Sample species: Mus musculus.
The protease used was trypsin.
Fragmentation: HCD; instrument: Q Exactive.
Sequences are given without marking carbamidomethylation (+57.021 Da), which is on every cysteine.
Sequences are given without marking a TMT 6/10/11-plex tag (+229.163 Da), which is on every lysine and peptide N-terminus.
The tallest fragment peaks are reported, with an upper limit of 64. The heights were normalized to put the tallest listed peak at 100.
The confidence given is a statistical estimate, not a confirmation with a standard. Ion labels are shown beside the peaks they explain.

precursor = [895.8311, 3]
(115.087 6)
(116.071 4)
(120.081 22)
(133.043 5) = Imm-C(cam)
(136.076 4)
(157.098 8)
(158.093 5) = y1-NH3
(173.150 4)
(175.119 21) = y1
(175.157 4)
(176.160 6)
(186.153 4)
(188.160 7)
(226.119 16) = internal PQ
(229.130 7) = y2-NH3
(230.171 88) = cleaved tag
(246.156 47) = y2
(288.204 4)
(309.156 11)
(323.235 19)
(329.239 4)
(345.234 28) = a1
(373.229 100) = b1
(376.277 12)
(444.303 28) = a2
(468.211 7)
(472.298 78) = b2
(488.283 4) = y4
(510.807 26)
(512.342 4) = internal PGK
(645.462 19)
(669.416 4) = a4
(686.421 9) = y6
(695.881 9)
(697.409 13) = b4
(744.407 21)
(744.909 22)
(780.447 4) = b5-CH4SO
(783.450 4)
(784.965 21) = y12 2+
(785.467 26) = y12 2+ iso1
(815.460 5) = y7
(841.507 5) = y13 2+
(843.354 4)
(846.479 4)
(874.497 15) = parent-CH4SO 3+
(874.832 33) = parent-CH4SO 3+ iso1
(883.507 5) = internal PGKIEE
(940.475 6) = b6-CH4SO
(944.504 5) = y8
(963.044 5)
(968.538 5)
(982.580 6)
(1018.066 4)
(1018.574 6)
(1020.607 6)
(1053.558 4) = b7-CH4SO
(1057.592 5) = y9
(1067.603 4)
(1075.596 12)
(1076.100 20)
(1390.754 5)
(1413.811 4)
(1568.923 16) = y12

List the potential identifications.
E(me)VPQM(ox)CIPGKIEEVVLEAR
How sure: highly likely, 90%
Alternatives: none close

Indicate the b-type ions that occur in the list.
b1, b2 and b4.

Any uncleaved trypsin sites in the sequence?
missed=1; after K10.

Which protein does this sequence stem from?
Glycogen debranching enzyme (Agl, F8VPN4), residues 762 to 780.

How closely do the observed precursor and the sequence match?
Calculated m/z 895.8288 implies an error of +2.5 ppm.